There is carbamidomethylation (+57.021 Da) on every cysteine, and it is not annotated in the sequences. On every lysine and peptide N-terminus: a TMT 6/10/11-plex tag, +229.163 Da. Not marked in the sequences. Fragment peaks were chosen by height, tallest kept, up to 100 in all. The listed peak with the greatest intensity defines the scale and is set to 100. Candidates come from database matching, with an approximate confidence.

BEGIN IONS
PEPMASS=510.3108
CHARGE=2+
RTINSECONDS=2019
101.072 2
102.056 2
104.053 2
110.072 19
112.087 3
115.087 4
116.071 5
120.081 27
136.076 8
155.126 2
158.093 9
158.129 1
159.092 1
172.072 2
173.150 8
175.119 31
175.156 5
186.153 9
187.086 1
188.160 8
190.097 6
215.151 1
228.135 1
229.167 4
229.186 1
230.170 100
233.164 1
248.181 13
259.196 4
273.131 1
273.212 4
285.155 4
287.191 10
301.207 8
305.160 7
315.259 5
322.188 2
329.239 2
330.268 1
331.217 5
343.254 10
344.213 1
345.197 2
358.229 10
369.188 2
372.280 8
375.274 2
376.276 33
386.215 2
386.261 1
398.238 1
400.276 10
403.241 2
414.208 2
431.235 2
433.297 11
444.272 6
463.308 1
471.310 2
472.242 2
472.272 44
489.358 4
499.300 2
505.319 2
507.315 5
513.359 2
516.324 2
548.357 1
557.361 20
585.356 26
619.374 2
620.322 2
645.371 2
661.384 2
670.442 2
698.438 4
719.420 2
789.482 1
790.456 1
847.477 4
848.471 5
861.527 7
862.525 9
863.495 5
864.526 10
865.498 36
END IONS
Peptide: AGNLIFR
Probability: 0.75
Alternatives: AGNIIFR (0.20)
I/L variants: identical fragment masses.
Observed mass: 1018.607 Da
Annotation for the first candidate:
tag ion 230.170
b3 472.272
y1 175.119
F immonium 120.081
b4 585.356
a4 557.361
b2 358.229
y1-NH3 158.093
b1 301.207
y2-NH3 305.160
GNL internal 285.155
a1 273.212
b5 698.438
R-NH3 immonium 112.087
y6 719.420
y2 322.188
y5-NH3 645.371
a5 670.442
y4 548.357
GNLI internal 398.238

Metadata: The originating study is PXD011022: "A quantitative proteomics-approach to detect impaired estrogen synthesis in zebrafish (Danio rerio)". Sample organism: Danio rerio. Proteins were proteolysed with trypsin. The experiment used Q Exactive as its mass spectrometer.